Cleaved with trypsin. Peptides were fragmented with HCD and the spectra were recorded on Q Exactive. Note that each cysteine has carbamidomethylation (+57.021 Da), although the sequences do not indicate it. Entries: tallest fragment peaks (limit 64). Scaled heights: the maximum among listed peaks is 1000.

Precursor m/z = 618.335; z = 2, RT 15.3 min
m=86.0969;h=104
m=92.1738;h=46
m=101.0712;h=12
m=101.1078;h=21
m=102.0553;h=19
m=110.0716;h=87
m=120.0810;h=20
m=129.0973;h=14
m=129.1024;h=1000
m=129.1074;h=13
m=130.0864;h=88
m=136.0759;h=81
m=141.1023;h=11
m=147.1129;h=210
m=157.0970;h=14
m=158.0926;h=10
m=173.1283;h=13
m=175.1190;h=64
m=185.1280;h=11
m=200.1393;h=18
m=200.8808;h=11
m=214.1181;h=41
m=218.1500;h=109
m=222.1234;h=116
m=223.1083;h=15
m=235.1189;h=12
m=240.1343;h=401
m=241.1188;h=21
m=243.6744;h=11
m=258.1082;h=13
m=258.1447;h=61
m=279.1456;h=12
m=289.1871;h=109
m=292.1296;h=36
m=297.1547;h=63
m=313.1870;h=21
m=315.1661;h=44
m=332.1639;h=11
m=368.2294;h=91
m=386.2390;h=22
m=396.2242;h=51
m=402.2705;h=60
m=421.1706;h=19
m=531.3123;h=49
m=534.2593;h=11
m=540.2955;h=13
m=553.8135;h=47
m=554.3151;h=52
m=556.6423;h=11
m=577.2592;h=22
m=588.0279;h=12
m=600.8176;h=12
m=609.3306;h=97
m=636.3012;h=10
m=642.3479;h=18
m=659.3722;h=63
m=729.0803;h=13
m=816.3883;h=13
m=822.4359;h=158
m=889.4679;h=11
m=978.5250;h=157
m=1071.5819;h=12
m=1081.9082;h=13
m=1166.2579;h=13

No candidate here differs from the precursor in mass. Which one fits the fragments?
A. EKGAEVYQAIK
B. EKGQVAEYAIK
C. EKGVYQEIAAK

Candidate C, EKGVYQEIAAK. A count of matched b and y ions gives 5 for A, 5 for B and 11 for C.

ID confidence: 99%
Explained peaks:
mz,ion
147.1129,y1+
218.1500,y2+
289.1871,y3+
402.2705,y4+
531.3123,y5+
659.3722,y6+
822.4359,y7+
978.5250,y9+
553.8135,y10++
258.1447,b2+
315.1661,b3+
129.1024,y1-H2O+
130.0864,y1-NH3+
200.1393,y2-H2O+
642.3479,y6-NH3+
240.1343,b2-H2O+
241.1188,b2-NH3+
297.1547,b3-H2O+
396.2242,b4-H2O+
816.3883,b7-H2O+
102.0553,a1+
609.3306,p-H2O++
157.0970,internal-GV
185.1280,internal-IA
258.1082,internal-QE
292.1296,internal-YQ
421.1706,internal-YQE
534.2593,internal-YQEI
86.0969,imm. L/I
101.0712,imm. Q
101.1078,imm. K
136.0759,imm. Y
554.3151,y10++ isotope